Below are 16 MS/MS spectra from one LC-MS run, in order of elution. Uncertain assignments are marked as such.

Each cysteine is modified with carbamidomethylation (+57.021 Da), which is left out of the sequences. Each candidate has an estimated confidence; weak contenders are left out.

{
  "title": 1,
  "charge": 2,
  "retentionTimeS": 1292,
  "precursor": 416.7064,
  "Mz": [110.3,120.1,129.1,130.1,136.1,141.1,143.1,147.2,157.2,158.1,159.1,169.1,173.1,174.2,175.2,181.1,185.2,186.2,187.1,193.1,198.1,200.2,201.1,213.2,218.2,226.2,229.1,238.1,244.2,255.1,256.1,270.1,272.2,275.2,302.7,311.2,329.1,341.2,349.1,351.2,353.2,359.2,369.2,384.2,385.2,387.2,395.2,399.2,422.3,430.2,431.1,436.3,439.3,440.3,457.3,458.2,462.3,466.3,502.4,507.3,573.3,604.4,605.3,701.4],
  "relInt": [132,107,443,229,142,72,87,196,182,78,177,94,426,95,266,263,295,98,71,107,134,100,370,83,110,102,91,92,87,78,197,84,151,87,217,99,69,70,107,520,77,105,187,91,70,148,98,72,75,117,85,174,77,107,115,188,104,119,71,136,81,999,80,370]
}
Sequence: MPPASMAK
Confidence: 99%
Bonds covered: 7 of 7
Peak labels: y1 147.2; y2 218.2; y3 349.1; y4 436.3; y5 507.3; y6 604.4; y6++ 302.7; y7 701.4; y7++ 351.2; b2 229.1; y1-H2O 129.1; y2-H2O 200.2; b5-H2O 466.3; a2 201.1; y6 13C 605.3

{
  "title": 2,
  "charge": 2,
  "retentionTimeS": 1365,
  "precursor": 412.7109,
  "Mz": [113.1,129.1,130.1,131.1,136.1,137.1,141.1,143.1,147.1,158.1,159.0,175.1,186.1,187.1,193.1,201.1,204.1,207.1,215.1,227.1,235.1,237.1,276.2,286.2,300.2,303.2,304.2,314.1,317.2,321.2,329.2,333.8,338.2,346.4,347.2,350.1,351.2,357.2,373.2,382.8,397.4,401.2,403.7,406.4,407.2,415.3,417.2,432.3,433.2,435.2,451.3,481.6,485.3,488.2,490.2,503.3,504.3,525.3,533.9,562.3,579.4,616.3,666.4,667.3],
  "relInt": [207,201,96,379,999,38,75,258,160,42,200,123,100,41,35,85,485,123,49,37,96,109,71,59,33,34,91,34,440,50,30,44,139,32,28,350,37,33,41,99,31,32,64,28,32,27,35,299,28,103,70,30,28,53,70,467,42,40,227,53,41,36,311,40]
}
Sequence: GTYADIGK
Confidence: 98%
Bonds covered: 6 of 7
Peak labels: y1 147.1; y2 204.1; y3 317.2; y4 432.3; y5 503.3; y6 666.4; b2 159.0; y1-H2O 129.1; y2-H2O 186.1; y3-NH3 300.2; y5-H2O 485.3; b2-H2O 141.1; b3-H2O 304.2; b5-H2O 490.2; a2 131.1; imm(Y) 136.1; y4 13C 433.2; y5 13C 504.3; y6 13C 667.3

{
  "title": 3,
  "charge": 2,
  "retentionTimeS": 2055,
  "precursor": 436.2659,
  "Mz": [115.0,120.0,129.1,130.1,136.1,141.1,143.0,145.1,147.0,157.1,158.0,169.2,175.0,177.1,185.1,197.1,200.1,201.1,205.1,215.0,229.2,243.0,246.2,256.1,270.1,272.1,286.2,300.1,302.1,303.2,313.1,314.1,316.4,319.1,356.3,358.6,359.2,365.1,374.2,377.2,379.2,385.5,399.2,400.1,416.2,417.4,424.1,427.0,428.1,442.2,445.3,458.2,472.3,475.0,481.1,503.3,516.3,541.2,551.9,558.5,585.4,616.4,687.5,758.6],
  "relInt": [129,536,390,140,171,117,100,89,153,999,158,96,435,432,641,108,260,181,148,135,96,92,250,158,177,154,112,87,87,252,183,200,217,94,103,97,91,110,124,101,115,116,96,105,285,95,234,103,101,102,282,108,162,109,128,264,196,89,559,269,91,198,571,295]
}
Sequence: LAEIAQVK
Confidence: 99%
Bonds covered: 7 of 7
Peak labels: y1 147.0; y2 246.2; y3 374.2; y4 445.3; y5 558.5; y6 687.5; y7 758.6; b2 185.1; b3 314.1; y1-H2O 129.1; y2-NH3 229.2; y3-H2O 356.3; a2 157.1; a3 286.2

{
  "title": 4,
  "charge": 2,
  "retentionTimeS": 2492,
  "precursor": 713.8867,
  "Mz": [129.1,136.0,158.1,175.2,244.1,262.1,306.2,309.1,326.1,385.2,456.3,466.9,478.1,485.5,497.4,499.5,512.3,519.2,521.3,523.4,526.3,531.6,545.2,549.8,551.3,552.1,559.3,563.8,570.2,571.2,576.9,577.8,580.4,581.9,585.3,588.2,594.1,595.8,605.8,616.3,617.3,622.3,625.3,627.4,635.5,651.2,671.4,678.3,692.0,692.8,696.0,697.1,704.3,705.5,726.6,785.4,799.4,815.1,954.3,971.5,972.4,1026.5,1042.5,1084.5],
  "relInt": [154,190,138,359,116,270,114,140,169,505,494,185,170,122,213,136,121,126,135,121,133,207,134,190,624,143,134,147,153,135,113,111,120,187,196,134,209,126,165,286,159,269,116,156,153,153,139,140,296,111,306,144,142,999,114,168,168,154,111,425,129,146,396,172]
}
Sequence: RLDQETVELPAR
Confidence: 90%
Bonds covered: 6 of 11
Peak labels: y1 175.2; y4 456.3; y5 585.3; y7 785.4; y9 1042.5; b3 385.2; b8 971.5; b9 1084.5; y1-NH3 158.1; y3-NH3 326.1; b5-NH3 625.3; a1 129.1; b8 13C 972.4

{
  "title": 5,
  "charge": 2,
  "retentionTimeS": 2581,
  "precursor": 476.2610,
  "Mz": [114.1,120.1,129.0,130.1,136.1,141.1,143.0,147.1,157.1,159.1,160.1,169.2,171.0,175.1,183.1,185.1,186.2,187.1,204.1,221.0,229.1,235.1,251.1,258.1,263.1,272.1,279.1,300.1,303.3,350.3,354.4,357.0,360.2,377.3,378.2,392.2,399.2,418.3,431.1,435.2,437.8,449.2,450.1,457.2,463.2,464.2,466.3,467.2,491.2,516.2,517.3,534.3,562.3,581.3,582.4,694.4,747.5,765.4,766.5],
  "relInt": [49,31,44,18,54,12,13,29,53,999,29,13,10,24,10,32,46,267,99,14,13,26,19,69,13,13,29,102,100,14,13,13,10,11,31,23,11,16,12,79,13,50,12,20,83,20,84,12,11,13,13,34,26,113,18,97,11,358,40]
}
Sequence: SVALDYVGK
Confidence: 98%
Bonds covered: 7 of 8
Peak labels: y1 147.1; y2 204.1; y3 303.3; y4 466.3; y5 581.3; y6 694.4; y7 765.4; b2 187.1; b3 258.1; y1-H2O 129.0; y2-H2O 186.2; y4-NH3 449.2; a2 159.1; imm(Y) 136.1; y4-NH3 13C 450.1; y4 13C 467.2; y5 13C 582.4; y7 13C 766.5

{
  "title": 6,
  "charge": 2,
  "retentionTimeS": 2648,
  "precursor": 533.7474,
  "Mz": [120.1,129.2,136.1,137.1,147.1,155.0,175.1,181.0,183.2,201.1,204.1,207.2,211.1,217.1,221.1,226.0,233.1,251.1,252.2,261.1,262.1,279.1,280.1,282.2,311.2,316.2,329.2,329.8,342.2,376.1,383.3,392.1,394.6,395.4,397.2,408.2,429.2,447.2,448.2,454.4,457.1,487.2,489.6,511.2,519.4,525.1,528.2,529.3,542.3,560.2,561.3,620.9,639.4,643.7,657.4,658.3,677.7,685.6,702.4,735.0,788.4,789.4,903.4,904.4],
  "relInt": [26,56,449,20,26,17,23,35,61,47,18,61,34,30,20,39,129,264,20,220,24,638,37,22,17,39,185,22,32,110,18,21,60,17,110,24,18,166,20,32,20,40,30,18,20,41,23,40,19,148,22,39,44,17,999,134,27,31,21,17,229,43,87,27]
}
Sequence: YDMPLADGGK
Confidence: 98%
Bonds covered: 9 of 9
Peak labels: y1 147.1; y2 204.1; y3 261.1; y4 376.1; y5 447.2; y6 560.2; y7 657.4; y7++ 329.2; y8 788.4; y9 903.4; b2 279.1; y1-H2O 129.2; y5-H2O 429.2; y6-H2O 542.3; b3-H2O 392.1; a2 251.1; y5 13C 448.2; y6 13C 561.3; y7 13C 658.3; y8 13C 789.4; y9 13C 904.4

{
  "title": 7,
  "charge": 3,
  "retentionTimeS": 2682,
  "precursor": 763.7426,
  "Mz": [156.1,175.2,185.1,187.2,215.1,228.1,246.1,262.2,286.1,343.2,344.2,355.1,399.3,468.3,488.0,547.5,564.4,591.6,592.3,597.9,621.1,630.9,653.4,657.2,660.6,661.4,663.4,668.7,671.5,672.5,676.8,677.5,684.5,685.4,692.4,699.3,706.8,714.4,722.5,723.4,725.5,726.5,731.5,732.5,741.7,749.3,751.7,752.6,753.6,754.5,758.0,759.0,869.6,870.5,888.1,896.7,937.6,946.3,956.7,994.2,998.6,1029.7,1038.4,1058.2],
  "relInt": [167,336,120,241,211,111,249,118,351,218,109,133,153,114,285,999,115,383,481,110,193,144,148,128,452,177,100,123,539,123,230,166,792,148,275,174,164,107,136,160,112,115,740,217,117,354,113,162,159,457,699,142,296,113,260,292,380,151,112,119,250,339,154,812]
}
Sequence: TIALVGASDRPDRPSYGVMKR
Confidence: 98%
Bonds covered: 11 of 20
Peak labels: y1 175.2; y8 937.6; y9++ 547.5; y11++ 653.4; y12++ 731.5; y16++ 896.7; y17++ 946.3; y19++ 1038.4; b2 215.1; b3 286.1; b4 399.3; b13++ 676.8; b14++ 725.5; b19++ 994.2; b20++ 1058.2; a2 187.2; parent-H2O+++ 758.0

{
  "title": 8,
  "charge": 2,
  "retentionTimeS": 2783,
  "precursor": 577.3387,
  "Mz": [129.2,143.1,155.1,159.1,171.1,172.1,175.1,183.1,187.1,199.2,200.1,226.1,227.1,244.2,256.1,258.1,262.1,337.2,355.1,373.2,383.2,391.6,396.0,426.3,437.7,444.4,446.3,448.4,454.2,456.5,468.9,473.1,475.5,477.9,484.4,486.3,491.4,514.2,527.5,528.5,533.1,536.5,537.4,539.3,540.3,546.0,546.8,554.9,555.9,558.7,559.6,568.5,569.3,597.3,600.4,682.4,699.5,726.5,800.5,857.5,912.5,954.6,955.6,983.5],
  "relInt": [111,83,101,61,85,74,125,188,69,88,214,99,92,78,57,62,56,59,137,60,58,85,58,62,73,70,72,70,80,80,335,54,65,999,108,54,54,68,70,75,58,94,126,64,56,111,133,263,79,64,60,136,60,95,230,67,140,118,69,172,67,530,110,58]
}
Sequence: AQPGTVNLVVR
Confidence: 99%
Bonds covered: 8 of 10
Peak labels: y1 175.1; y3 373.2; y4 486.3; y5 600.4; y6 699.5; y7 800.5; y8 857.5; y9 954.6; y9++ 477.9; b2 200.1; y2-H2O 256.1; y6-NH3 682.4; y9-H2O++ 468.9; b2-NH3 183.1; b4-NH3 337.2; parent-H2O++ 568.5; y9 13C 955.6

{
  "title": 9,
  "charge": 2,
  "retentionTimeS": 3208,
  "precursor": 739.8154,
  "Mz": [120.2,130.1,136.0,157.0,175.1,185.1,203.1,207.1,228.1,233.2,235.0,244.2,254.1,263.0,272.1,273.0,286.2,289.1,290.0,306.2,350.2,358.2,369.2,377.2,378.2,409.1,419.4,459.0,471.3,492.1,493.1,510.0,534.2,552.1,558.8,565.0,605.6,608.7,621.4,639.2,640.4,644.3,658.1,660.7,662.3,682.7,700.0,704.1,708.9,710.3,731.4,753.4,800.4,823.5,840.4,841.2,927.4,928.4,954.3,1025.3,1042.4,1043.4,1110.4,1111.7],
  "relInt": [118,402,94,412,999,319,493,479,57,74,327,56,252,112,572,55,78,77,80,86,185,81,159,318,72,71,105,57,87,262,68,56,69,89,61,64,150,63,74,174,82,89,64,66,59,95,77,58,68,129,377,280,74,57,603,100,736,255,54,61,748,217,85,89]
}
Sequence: no peptide assigned

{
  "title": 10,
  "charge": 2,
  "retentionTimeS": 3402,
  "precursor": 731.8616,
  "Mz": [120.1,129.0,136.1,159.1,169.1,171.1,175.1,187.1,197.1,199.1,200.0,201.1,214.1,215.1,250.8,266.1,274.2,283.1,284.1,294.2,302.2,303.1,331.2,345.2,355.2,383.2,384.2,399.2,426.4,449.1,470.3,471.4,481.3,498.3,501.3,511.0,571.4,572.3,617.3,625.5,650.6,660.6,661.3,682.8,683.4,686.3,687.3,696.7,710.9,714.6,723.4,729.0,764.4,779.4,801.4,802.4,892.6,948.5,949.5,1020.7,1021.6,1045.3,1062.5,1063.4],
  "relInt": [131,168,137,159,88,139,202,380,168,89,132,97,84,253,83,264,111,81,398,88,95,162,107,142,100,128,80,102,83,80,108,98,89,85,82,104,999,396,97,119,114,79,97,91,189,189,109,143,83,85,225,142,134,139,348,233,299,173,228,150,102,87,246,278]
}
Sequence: LTSVNFDDPEAVR
Confidence: 99%
Bonds covered: 9 of 12
Peak labels: y1 175.1; y3 345.2; y5 571.4; y6 686.3; y7 801.4; y8 948.5; y9 1062.5; b2 215.1; b3 302.2; b2-H2O 197.1; b3-H2O 284.1; b4-H2O 383.2; b5-NH3 498.3; a2 187.1; y2 or a3 274.2; imm(F) 120.1; y5 13C 572.3; y6 13C 687.3; y7 13C 802.4

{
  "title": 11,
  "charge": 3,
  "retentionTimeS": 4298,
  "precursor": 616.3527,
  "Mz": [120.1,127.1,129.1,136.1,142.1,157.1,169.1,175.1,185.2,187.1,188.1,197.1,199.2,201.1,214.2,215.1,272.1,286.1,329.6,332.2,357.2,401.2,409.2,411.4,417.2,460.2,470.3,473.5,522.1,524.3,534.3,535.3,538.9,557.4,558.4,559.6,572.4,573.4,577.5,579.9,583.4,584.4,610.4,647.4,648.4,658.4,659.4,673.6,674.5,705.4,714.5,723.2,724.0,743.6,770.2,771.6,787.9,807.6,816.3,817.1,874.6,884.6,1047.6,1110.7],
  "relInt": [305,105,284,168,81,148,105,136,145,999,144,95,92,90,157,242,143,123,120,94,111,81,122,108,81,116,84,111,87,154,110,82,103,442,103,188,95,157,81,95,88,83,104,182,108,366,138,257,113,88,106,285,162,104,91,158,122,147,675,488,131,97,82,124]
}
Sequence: VNTFKFPELITPQGKK
Confidence: 99%
Bonds covered: 9 of 15
Peak labels: y3 332.2; y4 460.2; y5 557.4; y6 658.4; y7 771.6; y8 884.6; y10 1110.7; y15++ 874.6; b2 214.2; b9++ 538.9; b2-NH3 197.1; b5-H2O 572.4; b5-NH3 573.4; b8-H2O++ 473.5; imm(F) 120.1; y5 13C 558.4; y6 13C 659.4

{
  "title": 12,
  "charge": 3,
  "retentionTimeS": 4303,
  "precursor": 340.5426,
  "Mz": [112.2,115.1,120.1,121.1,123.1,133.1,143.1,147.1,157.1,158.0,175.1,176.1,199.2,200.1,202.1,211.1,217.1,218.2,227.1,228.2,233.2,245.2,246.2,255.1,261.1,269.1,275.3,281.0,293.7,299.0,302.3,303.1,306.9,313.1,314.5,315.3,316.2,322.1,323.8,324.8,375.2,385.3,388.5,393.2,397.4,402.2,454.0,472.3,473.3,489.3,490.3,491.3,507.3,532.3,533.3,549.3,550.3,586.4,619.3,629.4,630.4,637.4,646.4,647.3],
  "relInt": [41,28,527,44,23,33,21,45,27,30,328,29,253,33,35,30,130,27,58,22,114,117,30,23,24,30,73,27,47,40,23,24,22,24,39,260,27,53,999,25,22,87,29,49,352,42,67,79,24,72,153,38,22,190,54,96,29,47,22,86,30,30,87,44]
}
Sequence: LLFPFARR
Confidence: 90%
Bonds covered: 5 of 7
Peak labels: y1 175.1; y3 402.2; y4 549.3; y5 646.4; y5++ 323.8; y6++ 397.4; y3-NH3 385.3; y4-NH3 532.3; y5-NH3 629.4; a2 199.2; imm(F) 120.1; y4-NH3 13C 533.3; y4 13C 550.3; y5-NH3 13C 630.4; y5 13C 647.3

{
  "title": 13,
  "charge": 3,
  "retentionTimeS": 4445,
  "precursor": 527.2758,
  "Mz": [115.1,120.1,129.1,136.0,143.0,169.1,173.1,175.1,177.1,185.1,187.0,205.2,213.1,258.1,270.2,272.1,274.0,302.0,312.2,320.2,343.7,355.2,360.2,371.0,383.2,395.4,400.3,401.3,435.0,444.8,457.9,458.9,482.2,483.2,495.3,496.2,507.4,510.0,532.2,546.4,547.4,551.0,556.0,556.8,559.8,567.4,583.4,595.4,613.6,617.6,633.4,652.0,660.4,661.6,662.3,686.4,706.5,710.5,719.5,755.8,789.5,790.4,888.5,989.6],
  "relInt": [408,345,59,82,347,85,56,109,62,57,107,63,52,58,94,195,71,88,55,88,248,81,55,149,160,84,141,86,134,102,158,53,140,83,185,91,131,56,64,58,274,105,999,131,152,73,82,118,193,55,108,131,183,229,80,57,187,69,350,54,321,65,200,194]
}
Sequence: no peptide assigned

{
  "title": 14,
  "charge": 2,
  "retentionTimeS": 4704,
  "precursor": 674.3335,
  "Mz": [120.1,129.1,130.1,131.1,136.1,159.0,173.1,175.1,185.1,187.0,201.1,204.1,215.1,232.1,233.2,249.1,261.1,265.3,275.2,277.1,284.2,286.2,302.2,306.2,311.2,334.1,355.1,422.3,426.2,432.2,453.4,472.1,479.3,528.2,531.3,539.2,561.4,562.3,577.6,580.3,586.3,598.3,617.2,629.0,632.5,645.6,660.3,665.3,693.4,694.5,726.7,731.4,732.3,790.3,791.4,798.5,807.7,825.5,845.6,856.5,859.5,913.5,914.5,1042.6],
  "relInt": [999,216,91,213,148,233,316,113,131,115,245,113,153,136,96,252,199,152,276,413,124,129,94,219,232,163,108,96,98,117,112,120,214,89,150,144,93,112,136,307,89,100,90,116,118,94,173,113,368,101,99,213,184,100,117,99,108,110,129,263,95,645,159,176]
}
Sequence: SAFEGYLTGFAGK
Confidence: 99%
Bonds covered: 10 of 12
Peak labels: y2 204.1; y3 275.2; y4 422.3; y5 479.3; y6 580.3; y7 693.4; y8 856.5; y9 913.5; y10 1042.6; b2 159.0; b3 306.2; y1-H2O 129.1; y6-H2O 562.3; a2 131.1; parent-H2O++ 665.3; imm(F) 120.1; imm(Y) 136.1; y7 13C 694.5; y9 13C 914.5

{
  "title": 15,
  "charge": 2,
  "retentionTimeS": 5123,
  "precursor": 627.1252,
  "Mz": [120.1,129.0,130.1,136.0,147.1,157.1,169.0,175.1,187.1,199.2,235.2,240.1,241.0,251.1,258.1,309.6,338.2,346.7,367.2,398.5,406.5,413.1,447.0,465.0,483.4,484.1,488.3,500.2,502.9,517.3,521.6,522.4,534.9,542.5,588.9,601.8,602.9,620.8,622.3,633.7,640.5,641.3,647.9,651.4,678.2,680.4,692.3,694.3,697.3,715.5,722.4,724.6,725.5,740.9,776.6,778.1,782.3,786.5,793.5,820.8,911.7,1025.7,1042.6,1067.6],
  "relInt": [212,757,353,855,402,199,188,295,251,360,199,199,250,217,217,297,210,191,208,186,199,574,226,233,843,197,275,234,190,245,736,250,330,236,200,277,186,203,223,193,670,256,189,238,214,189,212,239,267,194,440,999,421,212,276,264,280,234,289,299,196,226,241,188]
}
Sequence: not identified

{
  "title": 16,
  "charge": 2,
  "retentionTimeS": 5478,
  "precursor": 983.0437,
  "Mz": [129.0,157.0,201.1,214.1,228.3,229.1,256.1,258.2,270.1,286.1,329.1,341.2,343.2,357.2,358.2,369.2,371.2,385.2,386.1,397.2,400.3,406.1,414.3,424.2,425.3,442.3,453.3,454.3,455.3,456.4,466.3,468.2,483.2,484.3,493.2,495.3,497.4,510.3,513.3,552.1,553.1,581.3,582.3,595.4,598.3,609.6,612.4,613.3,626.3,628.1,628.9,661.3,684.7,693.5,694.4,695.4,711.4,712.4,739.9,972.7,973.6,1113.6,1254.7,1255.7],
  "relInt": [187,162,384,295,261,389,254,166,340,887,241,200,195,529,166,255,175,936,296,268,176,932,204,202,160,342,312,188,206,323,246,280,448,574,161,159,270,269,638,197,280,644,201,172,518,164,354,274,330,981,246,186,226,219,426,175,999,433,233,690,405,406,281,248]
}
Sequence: DIGVVNLPGGAPTLSLTGGAR
Confidence: 90%
Bonds covered: 8 of 20
Peak labels: y7 661.3; y10 972.7; y14 1254.7; y14++ 628.1; b2 229.1; b3 286.1; b4 385.2; b5 484.3; b6 598.3; b7 711.4; y1-H2O 157.0; y4-NH3 343.2; b5-H2O 466.3; b6-NH3 581.3; b7-H2O 693.5; b7-NH3 694.4; a2 201.1; a3 258.2; a4 357.2; b4 13C 386.1; b6-NH3 13C 582.3; b7-NH3 13C 695.4; b7 13C 712.4; y10 13C 973.6; y14 13C 1255.7

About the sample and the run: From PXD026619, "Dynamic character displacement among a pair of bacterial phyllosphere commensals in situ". Species in the dataset: Rhizobium sp. Leaf68 and Sphingomonas sp. Leaf257. Two leaf commensal bacteria, Sphingomonas Leaf257 and Rhizobium Leaf68, were recovered from Arabidopsis phyllosphere after mono- or co-colonization and their proteomes compared. Growth on agar served as a reference to in planta conditions. The aim was to test whether co-occurrence shifts proteome allocation. Proteins were proteolysed with trypsin. Note that the data were acquired on Orbitrap Fusion with HCD fragmentation. Fragment m/z values are accurate only to about 0.5.